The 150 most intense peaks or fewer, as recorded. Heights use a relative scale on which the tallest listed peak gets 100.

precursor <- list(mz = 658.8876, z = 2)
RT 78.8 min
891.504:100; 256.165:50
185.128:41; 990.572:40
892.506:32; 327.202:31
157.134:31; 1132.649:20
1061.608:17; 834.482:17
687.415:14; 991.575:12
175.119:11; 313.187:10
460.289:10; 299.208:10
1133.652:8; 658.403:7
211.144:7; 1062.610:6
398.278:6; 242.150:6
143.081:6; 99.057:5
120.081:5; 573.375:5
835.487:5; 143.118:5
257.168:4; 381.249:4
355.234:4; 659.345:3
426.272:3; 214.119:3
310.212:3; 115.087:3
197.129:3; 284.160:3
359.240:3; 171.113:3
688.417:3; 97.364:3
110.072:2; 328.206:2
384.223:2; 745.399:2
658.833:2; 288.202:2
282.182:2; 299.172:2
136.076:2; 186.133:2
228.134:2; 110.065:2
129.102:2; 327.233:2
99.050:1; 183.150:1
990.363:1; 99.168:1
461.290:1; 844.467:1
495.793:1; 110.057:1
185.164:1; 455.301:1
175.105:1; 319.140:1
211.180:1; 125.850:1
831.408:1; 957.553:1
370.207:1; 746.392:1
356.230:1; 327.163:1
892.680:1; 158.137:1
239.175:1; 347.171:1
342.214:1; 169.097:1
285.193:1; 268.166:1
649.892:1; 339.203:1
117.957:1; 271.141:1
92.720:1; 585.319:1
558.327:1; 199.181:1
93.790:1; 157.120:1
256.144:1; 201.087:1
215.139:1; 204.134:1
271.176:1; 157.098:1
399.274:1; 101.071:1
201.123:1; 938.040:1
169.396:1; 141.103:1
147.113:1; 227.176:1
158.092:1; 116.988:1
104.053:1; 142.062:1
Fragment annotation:
175.119,y1 +R
288.202,y2 +I
359.240,y3 +A
460.289,y4 +T
573.375,y5 +I
687.415,y6 +N
834.482,y7 +F
891.504,y8 +G
990.572,y9 +V
495.793,y9(2+)
1061.608,y10 +A
1132.649,y11 +A
185.128,b2 +AL
256.165,b3 +A
327.202,b4 +A
426.272,b5 +V
158.092,y1-17
271.176,y2-17
342.214,y3-17
157.134,a2
299.208,a4
398.278,a5
115.087,int AA-28
129.102,int VG-28
143.081,int AA
143.118,int AV-28
157.098,int VG
171.113,int AV
197.129,int IT-18
215.139,int IT
228.134,int NI
242.150,int AAV
299.172,int AAVG
319.140,int GFN
355.234,int LAAV
120.081,F immonium
158.137,a2+i
186.133,b2+i
257.168,b3+i
328.206,b4+i
461.290,y4+i
688.417,y6+i
835.487,y7+i
892.506,y8+i
991.575,y9+i
1062.610,y10+i
1133.652,y11+i
Proposed sequence: ALAAVGFNITAIR
Confidence: high, 99%
Mods: none; Molecular formula: C60H101N17O16; Error: -0.4 ppm; Intensity explained: 84%; Bonds covered: 11 of 12; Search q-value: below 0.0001; Protein: Small ribosomal subunit protein uS11 (rpsK, A1B051); Position in protein: 99-111; Residues whose order the peaks leave open: A1-L2

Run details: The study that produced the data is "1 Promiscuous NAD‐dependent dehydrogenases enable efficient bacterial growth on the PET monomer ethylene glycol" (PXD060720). Sample from Paracoccus denitrificans SD1. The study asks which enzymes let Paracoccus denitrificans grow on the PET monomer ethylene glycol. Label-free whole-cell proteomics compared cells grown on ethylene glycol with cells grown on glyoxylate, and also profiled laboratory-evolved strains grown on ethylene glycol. Experimental condition: material: cells. The digest was prepared with trypsin. Recorded with HCD fragmentation (instrument: Orbitrap Exploris 480).